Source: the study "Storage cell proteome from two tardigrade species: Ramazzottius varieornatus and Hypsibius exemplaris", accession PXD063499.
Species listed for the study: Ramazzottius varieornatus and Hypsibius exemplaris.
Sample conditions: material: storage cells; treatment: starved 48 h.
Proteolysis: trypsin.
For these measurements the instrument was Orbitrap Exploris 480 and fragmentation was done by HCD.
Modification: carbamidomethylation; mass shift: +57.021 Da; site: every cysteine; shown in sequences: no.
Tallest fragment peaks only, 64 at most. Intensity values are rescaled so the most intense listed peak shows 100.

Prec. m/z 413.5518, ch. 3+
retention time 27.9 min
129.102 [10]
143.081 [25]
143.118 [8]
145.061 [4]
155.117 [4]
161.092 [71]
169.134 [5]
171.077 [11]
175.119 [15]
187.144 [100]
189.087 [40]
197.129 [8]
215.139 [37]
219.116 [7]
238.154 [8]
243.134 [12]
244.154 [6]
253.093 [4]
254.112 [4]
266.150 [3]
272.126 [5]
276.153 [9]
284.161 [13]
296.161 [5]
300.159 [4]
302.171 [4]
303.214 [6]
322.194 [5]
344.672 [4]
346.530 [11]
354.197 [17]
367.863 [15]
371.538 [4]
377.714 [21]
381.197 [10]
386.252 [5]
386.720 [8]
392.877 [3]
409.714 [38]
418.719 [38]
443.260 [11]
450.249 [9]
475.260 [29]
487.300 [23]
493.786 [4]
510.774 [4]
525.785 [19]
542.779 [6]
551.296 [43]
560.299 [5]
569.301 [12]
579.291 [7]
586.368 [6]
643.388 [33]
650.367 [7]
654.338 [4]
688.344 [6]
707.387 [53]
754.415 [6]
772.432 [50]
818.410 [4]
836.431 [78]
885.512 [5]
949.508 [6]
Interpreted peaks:
* 175.119 = y1 +R
* 303.214 = y2 +K
* 450.249 = y3 +M[Oxidation]
* 551.296 = y4 +T
* 276.153 = y4²⁺
* 650.367 = y5 +V
* 707.387 = y6 +G
* 354.197 = y6²⁺
* 836.431 = y7 +E
* 418.719 = y7²⁺
* 949.508 = y8 +I
* 475.260 = y8²⁺
* 525.785 = y9²⁺ +T
* 569.301 = y10²⁺ +S
* 189.087 = b2 +TS
* 386.252 = y3-CH4SO
* 487.300 = y4-CH4SO
* 244.154 = y4-CH4SO²⁺
* 586.368 = y5-CH4SO
* 643.388 = y6-CH4SO
* 772.432 = y7-CH4SO
* 386.720 = y7-CH4SO²⁺
* 409.714 = y7-H2O²⁺
* 885.512 = y8-CH4SO
* 443.260 = y8-CH4SO²⁺
* 493.786 = y9-CH4SO²⁺
* 560.299 = y10-H2O²⁺
* 171.077 = b2-H2O
* 272.126 = b3-H2O
* 161.092 = a2
* 187.144 = internal TI-CO
* 197.129 = internal TI-H2O
* 215.139 = internal TI
* 243.134 = internal IE
* 284.161 = internal STI-H2O
* 302.171 = internal STI
Top candidate: TSTIEGVTM[Oxidation]KR
Certainty: 99%
Elemental formula: C50H91N15O19S; Calculated mass: 1237.6336 Da; Intensity explained: 81%; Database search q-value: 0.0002; Precursor neutral mass: 1237.634 Da; Stretches of unproven order: none